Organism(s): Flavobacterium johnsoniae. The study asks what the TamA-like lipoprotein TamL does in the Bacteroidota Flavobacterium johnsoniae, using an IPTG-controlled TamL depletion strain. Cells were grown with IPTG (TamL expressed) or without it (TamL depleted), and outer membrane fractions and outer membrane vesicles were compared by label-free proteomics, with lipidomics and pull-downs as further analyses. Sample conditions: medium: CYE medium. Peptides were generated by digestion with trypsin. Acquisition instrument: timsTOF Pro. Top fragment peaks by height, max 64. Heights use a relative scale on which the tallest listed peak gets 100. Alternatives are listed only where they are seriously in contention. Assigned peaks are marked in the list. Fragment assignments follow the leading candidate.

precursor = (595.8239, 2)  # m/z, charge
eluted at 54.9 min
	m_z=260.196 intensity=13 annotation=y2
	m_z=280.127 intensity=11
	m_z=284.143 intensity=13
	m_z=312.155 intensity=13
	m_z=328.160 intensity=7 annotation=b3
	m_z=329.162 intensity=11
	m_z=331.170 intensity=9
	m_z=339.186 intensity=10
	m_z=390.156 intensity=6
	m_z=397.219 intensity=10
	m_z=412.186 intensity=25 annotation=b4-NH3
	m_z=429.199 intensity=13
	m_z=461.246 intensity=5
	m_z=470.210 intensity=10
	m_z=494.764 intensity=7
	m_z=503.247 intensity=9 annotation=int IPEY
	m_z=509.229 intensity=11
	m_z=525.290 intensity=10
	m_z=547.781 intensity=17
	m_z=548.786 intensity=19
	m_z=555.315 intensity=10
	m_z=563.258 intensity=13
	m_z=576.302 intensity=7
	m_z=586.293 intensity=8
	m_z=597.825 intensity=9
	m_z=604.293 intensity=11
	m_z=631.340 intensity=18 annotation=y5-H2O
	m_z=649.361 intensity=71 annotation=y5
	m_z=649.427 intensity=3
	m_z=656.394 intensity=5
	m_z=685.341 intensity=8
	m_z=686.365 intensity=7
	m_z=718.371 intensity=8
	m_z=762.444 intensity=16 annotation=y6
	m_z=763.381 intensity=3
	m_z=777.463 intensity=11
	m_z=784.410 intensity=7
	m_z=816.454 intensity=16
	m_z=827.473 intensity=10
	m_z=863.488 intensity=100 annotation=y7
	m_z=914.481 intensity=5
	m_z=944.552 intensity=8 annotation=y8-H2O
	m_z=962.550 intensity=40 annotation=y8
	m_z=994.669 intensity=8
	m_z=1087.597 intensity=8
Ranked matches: {"NNVTIPEYLK": "99%"}
Modifications: none
Calculated mass: 1189.6343 Da
Precursor mass error: -0.9 ppm
Observed mass: 1189.633 Da
Residues the ladder does not order: P6-Y8, L9-K10